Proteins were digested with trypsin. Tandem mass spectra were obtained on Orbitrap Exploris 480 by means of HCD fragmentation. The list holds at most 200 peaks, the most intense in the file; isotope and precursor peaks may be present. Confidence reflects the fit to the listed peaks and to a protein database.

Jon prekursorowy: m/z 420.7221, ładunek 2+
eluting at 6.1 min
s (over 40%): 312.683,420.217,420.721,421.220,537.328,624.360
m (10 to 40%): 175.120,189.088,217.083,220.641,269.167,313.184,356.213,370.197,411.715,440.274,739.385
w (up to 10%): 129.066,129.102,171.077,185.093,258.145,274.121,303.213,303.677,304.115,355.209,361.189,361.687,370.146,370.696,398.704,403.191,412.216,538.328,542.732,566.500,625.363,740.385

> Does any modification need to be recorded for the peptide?
None to report.

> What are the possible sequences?
TDSPHKR
How sure: very high, 99%

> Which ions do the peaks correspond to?
y1	175.12
int(SP)	185.09
a2	189.09
b2	217.08
y4^2+	269.17
y2	303.21
y5-18^2+	303.68
b3	304.12
y5^2+	312.68
y5^2+ isotope	313.18
y6-18^2+	361.19
y6-17^2+	361.69
y6^2+	370.20
y6^2+ isotope	370.70
precursor-18^2+	411.72
precursor-18^2+ isotope	412.22
precursor^2+	420.72
precursor^2+ isotope	421.22
y3	440.27
y4	537.33
y4 isotope	538.33
y5	624.36
y5 isotope	625.36
y6	739.39
y6 isotope	740.39

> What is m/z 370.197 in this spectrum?
At m/z 370.197 the ion is y6^2+, which denotes the last 6 residues (DSPHKR), charge 2+.

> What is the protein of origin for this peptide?
Agmatinase, putative (DVU_0421, Q72EZ7, Nitratidesulfovibrio vulgaris), residues 2 to 8.

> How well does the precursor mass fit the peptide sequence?
Calc. m/z 420.7198, error +5.6 ppm.

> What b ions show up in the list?
b2 and b3.